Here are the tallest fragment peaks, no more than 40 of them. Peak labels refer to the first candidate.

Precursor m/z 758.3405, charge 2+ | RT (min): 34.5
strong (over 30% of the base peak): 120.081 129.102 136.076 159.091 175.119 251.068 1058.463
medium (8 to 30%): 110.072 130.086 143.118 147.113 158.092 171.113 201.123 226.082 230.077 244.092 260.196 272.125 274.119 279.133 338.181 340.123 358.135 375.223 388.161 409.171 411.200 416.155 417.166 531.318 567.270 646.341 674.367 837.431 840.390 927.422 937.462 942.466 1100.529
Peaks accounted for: 147.113 y1 | 260.196 y2 | 375.223 y3 | 531.318 y5 | 646.341 y6 | 937.462 y8 | 1100.529 y9 | 230.077 b3 | 416.155 b4 | 129.102 y1-H2O | 130.086 y1-NH3 | 388.161 a4 | 272.125 internal DGV | 136.076 immonium Y | 159.091 immonium W
Best match: GGDWYYQDGVDIK
Confidence: firm
Mods: none
Elemental formula: C69H94N16O23
Calculated monoisotopic mass: 1514.6678 Da
Precursor mass error: -0.9 ppm
Bond coverage: 8 of 12
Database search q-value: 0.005
Precursor neutral mass: 1514.666 Da
Order not shown by the fragments: G1-D3, Y6-Q7, G9-V10

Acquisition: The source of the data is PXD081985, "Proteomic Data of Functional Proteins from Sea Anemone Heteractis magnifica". Sample details: organism: Heteractis magnifica; material: tentacle tissue. The digesting enzyme was trypsin. Instrument: Q Exactive, HCD.